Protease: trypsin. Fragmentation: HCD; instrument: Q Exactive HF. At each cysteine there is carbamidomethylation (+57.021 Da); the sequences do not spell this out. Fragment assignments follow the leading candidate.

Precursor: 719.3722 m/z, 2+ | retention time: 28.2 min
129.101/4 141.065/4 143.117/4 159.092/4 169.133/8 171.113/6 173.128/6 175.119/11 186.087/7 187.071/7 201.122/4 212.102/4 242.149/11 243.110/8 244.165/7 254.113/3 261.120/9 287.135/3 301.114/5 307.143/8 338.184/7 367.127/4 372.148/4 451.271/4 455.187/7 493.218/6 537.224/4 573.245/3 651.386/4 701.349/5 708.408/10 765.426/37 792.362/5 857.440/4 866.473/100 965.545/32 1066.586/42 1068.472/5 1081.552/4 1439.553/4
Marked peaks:
mz,ion
175.119,y1+
338.184,y2+
451.271,y3+
651.386,y5+
708.408,y6+
765.426,y7+
866.473,y8+
965.545,y9+
1066.586,y10+
187.071,b2+
372.148,b4+
455.187,b5-H2O+
173.128,internal TV-CO
186.087,internal GQ
201.122,internal TV
287.135,internal GQT
301.114,internal DGQ
Proposed peptide: ADGQTVTGGSILYR
Confidence in the match: 99%
Other contenders: -
Modifications: none; Formula: C61H100N18O22; Calculated monoisotopic mass: 1436.7260 Da; Share of listed intensity explained: 70%; Cleavages seen: 10 of 13; Observed mass: 1436.730 Da; Residues whose order the peaks leave open: A1-D2, G3-Q4, S10-I11